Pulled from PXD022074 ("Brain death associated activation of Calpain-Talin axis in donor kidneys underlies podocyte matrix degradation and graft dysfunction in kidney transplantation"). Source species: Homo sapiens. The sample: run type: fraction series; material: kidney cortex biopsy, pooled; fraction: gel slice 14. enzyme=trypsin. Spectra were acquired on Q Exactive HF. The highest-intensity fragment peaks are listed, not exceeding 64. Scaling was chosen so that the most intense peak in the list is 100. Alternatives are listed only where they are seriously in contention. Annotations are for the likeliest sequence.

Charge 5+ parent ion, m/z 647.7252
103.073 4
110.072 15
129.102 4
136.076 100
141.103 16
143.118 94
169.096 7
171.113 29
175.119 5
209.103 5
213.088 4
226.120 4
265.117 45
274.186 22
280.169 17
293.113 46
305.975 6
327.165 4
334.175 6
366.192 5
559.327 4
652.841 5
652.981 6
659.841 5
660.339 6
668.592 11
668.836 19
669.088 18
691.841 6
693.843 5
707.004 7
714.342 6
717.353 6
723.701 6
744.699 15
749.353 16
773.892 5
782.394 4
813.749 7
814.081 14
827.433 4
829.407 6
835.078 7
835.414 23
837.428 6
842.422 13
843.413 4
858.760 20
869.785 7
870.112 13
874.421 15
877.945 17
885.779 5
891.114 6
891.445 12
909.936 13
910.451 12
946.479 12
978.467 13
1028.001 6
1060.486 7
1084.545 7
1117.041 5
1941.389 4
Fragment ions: 175.119 y1, 274.186 y2, 559.327 y4, 280.169 y4 2+, 691.841 y11 2+, 749.353 y12 2+, 874.421 y14 2+, 909.936 y15 2+, 978.467 y16 2+, 707.004 y17 3+, 744.699 y18 3+, 782.394 y19 3+, 835.078 y21 3+, 858.760 y22 3+, 891.114 y23 3+, 171.113 b2, 334.175 b3, 659.841 y11-CH4SO 2+, 717.353 y12-CH4SO 2+, 842.422 y14-CH4SO 2+, 877.945 y15-CH4SO 2+, 714.342 b7-H2O, 143.118 a2, 141.103 PA-CO internal, 169.096 PA internal, 209.103 HA internal, 226.120 PAG internal, 265.117 YE-CO internal, 293.113 YE internal, 327.165 TPAG internal, 110.072 imm H, 136.076 imm Y, 660.339 y11-CH4SO 2+ 13C, 891.445 y23 3+ 13C
Candidate peptides:
1) GIYETPAGTILYHAHLDIEAFTM[Oxidation]DREVR (99%)
Mods: oxidation on M23
Formula: C144H220N38O45S
Theoretical neutral mass: 3233.5815 Da
Cleavages seen: 16 of 27
Protein's organism: Homo sapiens